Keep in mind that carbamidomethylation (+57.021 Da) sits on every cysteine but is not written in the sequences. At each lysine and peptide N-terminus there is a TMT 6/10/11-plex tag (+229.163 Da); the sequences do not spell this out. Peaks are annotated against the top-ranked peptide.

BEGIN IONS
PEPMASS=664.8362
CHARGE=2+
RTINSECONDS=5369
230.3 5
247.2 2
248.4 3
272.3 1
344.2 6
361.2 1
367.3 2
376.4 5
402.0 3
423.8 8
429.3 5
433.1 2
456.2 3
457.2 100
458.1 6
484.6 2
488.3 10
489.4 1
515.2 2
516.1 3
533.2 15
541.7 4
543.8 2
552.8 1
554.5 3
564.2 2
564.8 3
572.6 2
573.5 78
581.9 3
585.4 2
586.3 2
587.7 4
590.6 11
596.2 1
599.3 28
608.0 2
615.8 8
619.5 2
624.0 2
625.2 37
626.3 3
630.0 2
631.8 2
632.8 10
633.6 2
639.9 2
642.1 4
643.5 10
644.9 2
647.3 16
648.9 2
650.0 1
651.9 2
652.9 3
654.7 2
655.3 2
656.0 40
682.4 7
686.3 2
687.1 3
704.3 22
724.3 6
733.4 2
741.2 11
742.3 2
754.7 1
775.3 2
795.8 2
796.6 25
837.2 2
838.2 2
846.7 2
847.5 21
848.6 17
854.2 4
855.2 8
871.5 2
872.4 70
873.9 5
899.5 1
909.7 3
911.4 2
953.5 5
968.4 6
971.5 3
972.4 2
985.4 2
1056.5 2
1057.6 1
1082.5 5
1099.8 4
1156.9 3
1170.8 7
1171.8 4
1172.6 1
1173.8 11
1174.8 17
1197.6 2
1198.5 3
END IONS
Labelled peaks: b2 457.2, y9 872.4, prec-H2O++ 656.0, b4 625.2, b6 796.6, y7 704.3, y6 647.3, y5 533.2, y9-NH3 855.2, b5 682.4, b2 M+1 458.1, b1 344.2, b9 1082.5, a2 429.3, b4 M+1 626.3, y7-NH3 687.1, b3 554.5, y5-NH3 516.1
Peptide candidates:
  NIPAGNN[+0.9840]GNDL (prob. 0.99)
Modified residues: deamidation on N7; Formula: C52[13C]4H90N15[15N]O21; Calculated monoisotopic mass: 1327.6571 Da; Matched intensity: 48%; Bond coverage: 7 of 10; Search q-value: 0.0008; Source protein: Uncharacterized protein (PAPYR_289, A0ABQ8UVY1)

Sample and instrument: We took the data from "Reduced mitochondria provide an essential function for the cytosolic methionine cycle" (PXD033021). In terms of species, the sample is from Paratrimastix pyriformis. Experimental condition: material: cells; tmt channels: differential centrifugation subcellular fractions (LOPIT). The proteins were cleaved with trypsin. Measured on Orbitrap Fusion (CID). Fragment tolerance: 0.5 m/z.